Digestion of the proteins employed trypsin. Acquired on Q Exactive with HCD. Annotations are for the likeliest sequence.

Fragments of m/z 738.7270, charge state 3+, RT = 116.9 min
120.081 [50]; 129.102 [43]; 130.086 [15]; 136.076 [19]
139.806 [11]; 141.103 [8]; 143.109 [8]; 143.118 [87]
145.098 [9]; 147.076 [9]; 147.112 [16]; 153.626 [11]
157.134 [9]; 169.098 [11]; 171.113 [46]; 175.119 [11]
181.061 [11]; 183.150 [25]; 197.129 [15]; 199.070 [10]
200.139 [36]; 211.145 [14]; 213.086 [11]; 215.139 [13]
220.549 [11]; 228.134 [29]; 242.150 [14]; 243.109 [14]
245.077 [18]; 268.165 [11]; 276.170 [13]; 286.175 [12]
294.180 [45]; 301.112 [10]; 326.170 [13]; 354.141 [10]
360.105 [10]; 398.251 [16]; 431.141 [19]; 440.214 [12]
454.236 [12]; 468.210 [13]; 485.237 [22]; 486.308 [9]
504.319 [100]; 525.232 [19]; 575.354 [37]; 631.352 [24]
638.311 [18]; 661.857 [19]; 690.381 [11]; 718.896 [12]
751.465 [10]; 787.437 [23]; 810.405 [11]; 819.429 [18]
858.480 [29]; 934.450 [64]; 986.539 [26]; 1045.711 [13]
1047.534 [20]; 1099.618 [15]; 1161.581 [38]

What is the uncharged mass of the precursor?
2213.159 Da, obtained as 3 × (m/z − 1.00728).

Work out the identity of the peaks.
y1 147.112
y2 294.180
y4 504.319
y5 575.354
y6 690.381
y7 819.429
y8 934.450
y9 1047.534
y10 1161.581
b2 171.113
b5 485.237
y1-H2O 129.102
y1-NH3 130.086
y2-H2O 276.170
y4-H2O 486.308
b5-NH3 468.210
b6-NH3 525.232
b7-NH3 638.311
a2 143.118
internal AP-CO 141.103
internal AP 169.098
internal PI-CO 183.150
internal IT-H2O 197.129
internal IN-CO 200.139
internal PI 211.145
internal IT 215.139
internal IN 228.134
internal AGI 242.150
internal NAG 243.109
internal DE 245.077
internal ITA-H2O 268.165
internal ITA 286.175
internal DED 360.105
internal DEDA 431.141
immonium F 120.081

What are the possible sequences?
GIENAGIITAINIDEDAPIFK
Probability: 99%